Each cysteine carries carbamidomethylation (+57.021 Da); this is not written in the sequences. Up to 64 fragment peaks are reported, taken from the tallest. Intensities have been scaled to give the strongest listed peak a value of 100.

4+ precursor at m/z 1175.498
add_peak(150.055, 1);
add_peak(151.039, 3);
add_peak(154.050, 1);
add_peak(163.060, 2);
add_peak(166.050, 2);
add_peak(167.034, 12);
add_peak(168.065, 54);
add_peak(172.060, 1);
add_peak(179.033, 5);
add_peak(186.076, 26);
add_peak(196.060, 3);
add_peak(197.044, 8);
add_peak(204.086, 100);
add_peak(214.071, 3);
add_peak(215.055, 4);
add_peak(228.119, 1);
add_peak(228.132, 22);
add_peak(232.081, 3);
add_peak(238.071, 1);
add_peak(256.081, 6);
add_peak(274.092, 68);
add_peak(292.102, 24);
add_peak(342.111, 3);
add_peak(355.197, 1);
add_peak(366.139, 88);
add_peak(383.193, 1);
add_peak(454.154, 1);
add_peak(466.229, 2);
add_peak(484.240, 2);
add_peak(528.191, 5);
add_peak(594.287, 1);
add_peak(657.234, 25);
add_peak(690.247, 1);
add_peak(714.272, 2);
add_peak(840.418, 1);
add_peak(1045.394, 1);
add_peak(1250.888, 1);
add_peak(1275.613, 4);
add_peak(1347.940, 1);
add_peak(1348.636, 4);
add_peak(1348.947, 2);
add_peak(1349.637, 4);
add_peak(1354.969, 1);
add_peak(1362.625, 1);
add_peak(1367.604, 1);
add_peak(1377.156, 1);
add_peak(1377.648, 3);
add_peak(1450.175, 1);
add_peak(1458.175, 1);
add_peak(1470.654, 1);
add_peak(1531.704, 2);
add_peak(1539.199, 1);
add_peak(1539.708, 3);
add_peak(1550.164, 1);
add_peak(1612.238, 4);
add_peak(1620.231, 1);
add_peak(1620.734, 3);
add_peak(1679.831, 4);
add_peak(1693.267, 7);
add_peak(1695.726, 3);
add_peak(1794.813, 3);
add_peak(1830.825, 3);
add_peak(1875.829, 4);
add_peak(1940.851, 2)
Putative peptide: none found

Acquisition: Recorded for this sample: material: serum. Protein digestion was performed with trypsin. The fragmentation method was HCD.